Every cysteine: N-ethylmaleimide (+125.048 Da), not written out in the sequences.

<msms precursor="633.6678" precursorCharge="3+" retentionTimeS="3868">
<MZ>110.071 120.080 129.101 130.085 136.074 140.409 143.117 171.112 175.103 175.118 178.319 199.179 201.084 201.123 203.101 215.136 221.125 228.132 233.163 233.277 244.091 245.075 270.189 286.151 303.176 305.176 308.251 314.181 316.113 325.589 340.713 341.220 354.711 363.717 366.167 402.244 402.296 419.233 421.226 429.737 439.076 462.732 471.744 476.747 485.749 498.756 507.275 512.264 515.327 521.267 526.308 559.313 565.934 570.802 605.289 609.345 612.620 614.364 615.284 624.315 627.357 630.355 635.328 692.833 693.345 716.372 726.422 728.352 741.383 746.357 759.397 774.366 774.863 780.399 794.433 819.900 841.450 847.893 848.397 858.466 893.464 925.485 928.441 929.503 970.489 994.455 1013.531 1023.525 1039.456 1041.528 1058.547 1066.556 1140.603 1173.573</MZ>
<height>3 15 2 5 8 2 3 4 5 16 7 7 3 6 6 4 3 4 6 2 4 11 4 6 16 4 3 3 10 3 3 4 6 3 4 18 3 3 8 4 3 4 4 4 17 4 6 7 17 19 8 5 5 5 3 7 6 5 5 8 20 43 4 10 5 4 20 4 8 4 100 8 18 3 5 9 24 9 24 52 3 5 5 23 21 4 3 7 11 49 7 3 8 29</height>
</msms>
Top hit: IRAGQTVDEAVEDLVQR (confidence 99%)
Modifications: none
Precursor mass error: -2.2 ppm
Matched intensity: 70%
Cleavages seen: 14 of 16
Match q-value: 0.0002
Neutral mass: 1897.982 Da
Ions assigned: 759.397 y6, 858.466 y7, 1041.528 b10, 630.355 y5, 1173.573 y10, 841.450 b8, 929.503 y8, 970.489 b9, 726.422 b7, 627.357 b6, 521.267 b10++, 402.244 y3, 485.749 b9++, 515.327 y4, 303.176 y2, 175.118 y1, 245.075 int DE, 692.833 b13++, 316.113 int DEA, 1140.603 b11, 526.308 b5, 421.226 b8++, 741.383 y6-H2O, 1058.547 y9, 609.345 b6-H2O, 512.264 b10-H2O++, 1023.525 b10-H2O, 354.711 b7-H2O++, 201.123 int TV, 286.151 y2-NH3, 570.802 b11++, 429.737 y7++, 635.328 b12++, 476.747 b9-H2O++, 341.220 int LVQ, 270.189 b2, 171.112 int AV, 305.176 b6-H2O++, 228.132 int VQ, 1013.531 a10, 893.464 y16++, 314.181 b6++, 363.717 b7++, 143.117 int AV-CO

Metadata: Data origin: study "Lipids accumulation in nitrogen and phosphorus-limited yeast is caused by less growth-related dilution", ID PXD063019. Organisms in this study: Yarrowia lipolytica and Rhodotorula toruloides. Experimental condition: strain: IFO0880; material: cells; method: label-free data-dependent acquisition, Orbitrap Fusion Lumos. Digest: trypsin. Peptides were fragmented with HCD.